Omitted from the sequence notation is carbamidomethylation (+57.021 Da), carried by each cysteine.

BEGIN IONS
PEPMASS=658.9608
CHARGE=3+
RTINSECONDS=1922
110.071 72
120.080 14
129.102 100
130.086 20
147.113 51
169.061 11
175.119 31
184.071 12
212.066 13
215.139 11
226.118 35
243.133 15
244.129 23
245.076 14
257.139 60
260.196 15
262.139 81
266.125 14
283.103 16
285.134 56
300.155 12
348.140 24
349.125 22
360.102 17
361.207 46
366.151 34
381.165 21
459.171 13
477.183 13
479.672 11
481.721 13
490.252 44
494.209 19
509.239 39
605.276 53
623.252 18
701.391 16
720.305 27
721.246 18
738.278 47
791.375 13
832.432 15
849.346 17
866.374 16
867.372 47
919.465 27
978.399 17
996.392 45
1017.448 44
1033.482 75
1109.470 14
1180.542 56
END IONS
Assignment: NNHQEDKIEFDN(deam)EVDK
Estimated confidence: 0.99
PTMs: deamidation on N12
Formula: C82H123N23O34
Theoretical neutral mass: 1973.8603 Da
Matched intensity: 60%
Residues whose order the peaks leave open: N1-H3, I8-E9
Peak assignments:
immonium H 110.071
immonium F 120.080
y1-H2O 129.102
y1-NH3 130.086
y1 147.113
b2-NH3 212.066
internal IE-CO 215.139
internal IE 243.133
y2-H2O 244.129
internal ED 245.076
y2 262.139
internal HQ 266.125
b3-H2O 348.140
b3-NH3 349.125
internal DN(deam)E 360.102
y3 361.207
b3 366.151
internal DN(deam)EV 459.171
b4-NH3 477.183
b8-NH3++ 481.721
y4 490.252
b4 494.209
y5 605.276
b5 623.252
y6 720.305
b6-NH3 721.246
b6 738.278
b7-NH3 849.346
b7 866.374
y7 867.372
y8-H2O 978.399

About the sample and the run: Sample origin: Homo sapiens. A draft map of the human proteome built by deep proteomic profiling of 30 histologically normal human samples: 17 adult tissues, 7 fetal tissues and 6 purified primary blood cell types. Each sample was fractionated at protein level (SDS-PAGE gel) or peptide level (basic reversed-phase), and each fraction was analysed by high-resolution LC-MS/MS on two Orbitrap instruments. Sample conditions: clinical group: histologically normal; time: adult; material: CD8+ T cells; extract: basic reversed-phase peptide fractionation; method: basic reversed-phase fractionation, LTQ Orbitrap Elite; fraction: 11. Digest: trypsin. Ion dissociation was performed by HCD.